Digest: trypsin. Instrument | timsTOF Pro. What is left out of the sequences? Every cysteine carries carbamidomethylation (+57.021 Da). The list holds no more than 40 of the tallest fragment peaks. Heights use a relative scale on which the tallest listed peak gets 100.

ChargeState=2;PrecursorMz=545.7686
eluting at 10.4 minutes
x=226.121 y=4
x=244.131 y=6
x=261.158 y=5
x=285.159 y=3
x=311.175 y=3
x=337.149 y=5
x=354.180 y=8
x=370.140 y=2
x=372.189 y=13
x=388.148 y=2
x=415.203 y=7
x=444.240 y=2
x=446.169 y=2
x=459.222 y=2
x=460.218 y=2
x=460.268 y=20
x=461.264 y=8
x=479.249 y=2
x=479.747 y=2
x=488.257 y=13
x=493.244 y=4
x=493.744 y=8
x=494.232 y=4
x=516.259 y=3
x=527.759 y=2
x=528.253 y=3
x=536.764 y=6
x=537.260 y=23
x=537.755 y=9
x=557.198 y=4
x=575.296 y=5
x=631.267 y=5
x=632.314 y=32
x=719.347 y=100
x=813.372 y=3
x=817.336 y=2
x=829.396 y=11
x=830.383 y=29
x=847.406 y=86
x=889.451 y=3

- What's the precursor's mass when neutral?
  1089.523 Da = 2 × (m/z − 1.00728).

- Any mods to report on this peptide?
  None to report.

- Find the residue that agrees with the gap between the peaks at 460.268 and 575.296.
  The two peaks differ by 115.028; this matches aspartate (D), residue mass 115.027.

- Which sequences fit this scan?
  DKQSGDWVR
P(correct): 99%

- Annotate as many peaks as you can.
  * 226.121 = b2-H2O+
* 244.131 = b2+
* 354.180 = b3-H2O+
* 372.189 = b3+
* 388.148 = internal-QSGD
* 415.203 = y7-H2O++
* 446.169 = internal-SGDW
* 459.222 = b4+
* 460.268 = y3+
* 479.249 = y8-H2O++
* 479.747 = y8-NH3++
* 488.257 = y8++
* 536.764 = parent-H2O++
* 537.260 = parent-NH3++
* 575.296 = y4+
* 631.267 = b6+
* 632.314 = y5+
* 719.347 = y6+
* 817.336 = b7+
* 829.396 = y7-H2O+
* 830.383 = y7-NH3+
* 847.406 = y7+

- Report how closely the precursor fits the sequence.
  Since the calculated m/z is 545.7674, the error works out to +2.1 ppm.